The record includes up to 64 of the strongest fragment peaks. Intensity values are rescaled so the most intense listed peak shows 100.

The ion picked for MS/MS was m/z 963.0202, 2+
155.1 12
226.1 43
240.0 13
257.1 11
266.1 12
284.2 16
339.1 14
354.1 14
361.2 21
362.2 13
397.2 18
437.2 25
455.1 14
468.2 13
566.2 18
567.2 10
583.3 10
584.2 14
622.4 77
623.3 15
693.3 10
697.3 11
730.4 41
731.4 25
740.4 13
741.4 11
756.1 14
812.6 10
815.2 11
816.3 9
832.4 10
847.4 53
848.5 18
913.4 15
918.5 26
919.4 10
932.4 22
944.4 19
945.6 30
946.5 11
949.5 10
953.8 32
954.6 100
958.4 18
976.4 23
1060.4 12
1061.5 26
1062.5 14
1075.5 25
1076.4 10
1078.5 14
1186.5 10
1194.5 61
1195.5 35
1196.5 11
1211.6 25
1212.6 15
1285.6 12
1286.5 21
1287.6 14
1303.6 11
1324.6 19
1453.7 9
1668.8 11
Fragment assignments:
  155.1 y1
  284.2 y2
  397.2 y3
  622.4 y5
  847.4 y7
  976.4 y8
  1075.5 y9
  1211.6 y10
  1324.6 y11
  1453.7 y12
  1668.8 y14
  257.1 b2
  949.5 b8
  1078.5 b9
  1303.6 b11
  266.1 y2-H2O
  958.4 y8-H2O
  1194.5 y10-NH3
  240.0 b2-NH3
  354.1 b3-NH3
  455.1 b4-NH3
  583.3 b5-H2O
  584.2 b5-NH3
  697.3 b6-NH3
  832.4 b7-H2O
  932.4 b8-NH3
  1060.4 b9-H2O
  1061.5 b9-NH3
  1285.6 b11-H2O
  1286.5 b11-NH3
  953.8 parent-H2O²⁺
  623.3 y5 isotope
  848.5 y7 isotope
  1062.5 b9-NH3 isotope
  1076.4 y9 isotope
  1195.5 y10-NH3 isotope
  1212.6 y10 isotope
  1287.6 b11-NH3 isotope
Likeliest peptide: QQNTELK[Label:13C(6)15N(2)]VEPQPQIEK[Label:13C(6)15N(2)]
Posterior probability: 99%
Other contenders: none in contention
PTMs: a heavy SILAC label on K7 and a heavy SILAC label on K16
Elemental formula: C70[13C]12H137N19[15N]4O29
Intensity explained: 59%
Protein match: Hemogen (HEMGN, Q9BXL5)
Residues: 79-94
Residues whose order the peaks leave open: N3-T4, P10-Q11, P12-Q13

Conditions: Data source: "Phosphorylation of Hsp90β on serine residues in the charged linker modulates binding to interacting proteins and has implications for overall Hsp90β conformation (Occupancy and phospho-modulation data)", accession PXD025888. The sample is from Homo sapiens. MS instrument: Orbitrap Fusion. Low-resolution MS/MS; allow 0.5 m/z on fragment masses.